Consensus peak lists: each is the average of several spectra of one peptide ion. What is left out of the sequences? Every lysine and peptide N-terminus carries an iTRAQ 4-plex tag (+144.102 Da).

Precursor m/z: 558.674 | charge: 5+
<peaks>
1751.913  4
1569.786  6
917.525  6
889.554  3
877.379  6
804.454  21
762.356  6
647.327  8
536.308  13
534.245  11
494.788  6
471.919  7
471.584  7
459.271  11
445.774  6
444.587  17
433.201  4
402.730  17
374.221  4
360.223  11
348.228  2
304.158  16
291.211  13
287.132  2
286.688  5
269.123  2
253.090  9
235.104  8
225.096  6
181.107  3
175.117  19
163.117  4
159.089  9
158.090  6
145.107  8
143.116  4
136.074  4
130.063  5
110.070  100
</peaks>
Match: RIWFGIATAHDFESHDDITEER
Assignment confidence: secure
Mods: only the fixed ones
Formula: C121[13C]3H181N34[15N]O39
Monoisotopic mass: 2788.3327 Da
Intensity explained: 74%
Backbone bonds with an ion: 12 of 21
From protein: Photosystem I P700 chlorophyll a apoprotein A2 (psaB, P56767)
Location: 20-41
Assigned peaks:
- 110.070: imm H
- 145.107: tag ion
- 158.090: y1-NH3+
- 159.089: imm W
- 175.117: y1+
- 225.096: internal SH
- 253.090: internal HD
- 287.132: y2-NH3+
- 304.158: y2+
- 374.221: b4++
- 402.730: b5++
- 433.201: y3+
- 459.271: b6++
- 471.584: b11+++
- 471.919: b11+++ M+1
- 494.788: b7++
- 534.245: y4+
- 536.308: b8-H2O++
- 647.327: y5+
- 762.356: y6+
- 804.454: b5+
- 877.379: y7+

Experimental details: Sample from Arabidopsis thaliana. Fragmentation | HCD.